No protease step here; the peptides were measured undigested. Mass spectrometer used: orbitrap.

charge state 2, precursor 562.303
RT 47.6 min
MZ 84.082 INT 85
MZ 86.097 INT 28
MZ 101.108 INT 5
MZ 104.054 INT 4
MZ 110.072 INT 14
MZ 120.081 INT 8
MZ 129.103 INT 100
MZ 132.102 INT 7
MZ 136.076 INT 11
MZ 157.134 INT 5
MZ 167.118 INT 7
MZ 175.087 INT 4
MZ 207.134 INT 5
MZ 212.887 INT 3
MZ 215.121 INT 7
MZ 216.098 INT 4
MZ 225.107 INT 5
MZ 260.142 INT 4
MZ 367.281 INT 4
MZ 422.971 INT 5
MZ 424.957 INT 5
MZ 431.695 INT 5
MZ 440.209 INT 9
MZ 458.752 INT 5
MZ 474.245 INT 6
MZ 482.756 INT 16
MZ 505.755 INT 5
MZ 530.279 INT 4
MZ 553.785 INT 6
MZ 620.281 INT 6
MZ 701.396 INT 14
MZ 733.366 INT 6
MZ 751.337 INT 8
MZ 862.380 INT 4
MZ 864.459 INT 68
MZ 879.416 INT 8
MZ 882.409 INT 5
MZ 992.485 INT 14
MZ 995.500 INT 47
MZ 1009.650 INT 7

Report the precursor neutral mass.
1122.591 Da, from (m/z − 1.00728) × 2.

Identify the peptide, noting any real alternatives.
KMYGRNELI
Confidence: 99%
Could also be: none in contention

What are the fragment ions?
- imm(K-NH3), 84.082
- imm(L/I), 86.097
- a1, 101.108
- imm(M), 104.054
- y1, 132.102
- imm(Y), 136.076
- b2, 260.142
- b7-NH3^2+, 431.695
- b7^2+, 440.209
- prec-NH3^2+, 553.785
- y6, 701.396
- y7, 864.459
- b7, 879.416
- y8, 995.500